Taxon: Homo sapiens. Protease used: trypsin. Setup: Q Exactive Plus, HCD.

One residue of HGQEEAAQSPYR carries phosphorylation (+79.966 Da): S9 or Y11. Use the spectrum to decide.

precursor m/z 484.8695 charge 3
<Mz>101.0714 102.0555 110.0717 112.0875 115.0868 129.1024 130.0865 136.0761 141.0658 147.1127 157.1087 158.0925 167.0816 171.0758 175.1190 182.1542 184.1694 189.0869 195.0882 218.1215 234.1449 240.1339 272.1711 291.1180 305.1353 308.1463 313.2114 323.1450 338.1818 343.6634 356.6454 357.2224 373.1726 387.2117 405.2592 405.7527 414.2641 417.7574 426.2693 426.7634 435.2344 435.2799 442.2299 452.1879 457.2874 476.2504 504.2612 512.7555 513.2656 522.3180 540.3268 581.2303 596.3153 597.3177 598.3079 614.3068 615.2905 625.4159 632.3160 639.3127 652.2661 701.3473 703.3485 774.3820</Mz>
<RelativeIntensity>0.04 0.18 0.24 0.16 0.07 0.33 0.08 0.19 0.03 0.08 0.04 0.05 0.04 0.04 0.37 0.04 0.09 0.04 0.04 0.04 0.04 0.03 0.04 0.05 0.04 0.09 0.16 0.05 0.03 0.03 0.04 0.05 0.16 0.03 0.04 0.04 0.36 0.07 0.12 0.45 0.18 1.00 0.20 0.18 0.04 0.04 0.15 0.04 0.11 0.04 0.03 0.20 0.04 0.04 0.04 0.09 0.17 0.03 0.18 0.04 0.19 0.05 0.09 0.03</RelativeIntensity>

Evidence: y3^2 at 218.1215, y2 at 338.1818 and y3 at 435.2344. Fits S9. Does not fit Y11. The site turns out to be S9: HGQEEAAQS(ph)PYR.

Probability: 99%
Fragment assignments: Q immonium 101.0714, E immonium 102.0555, H immonium 110.0717, R-NH3 immonium 112.0875, Y immonium 136.0761, y1-H2O 157.1087, y1-NH3 158.0925, y1 175.1190, b2 195.0882, y3^2 218.1215, b5^2 291.1180, b3-H2O 305.1353, b3 323.1450, y2 338.1818, y5-H2O^2 356.6454, y3 435.2344, b4 452.1879, y4-H3PO4 504.2612, b5 581.2303, y5-H3PO4 632.3160, b6 652.2661, y6-H3PO4 703.3485, y7-H3PO4 774.3820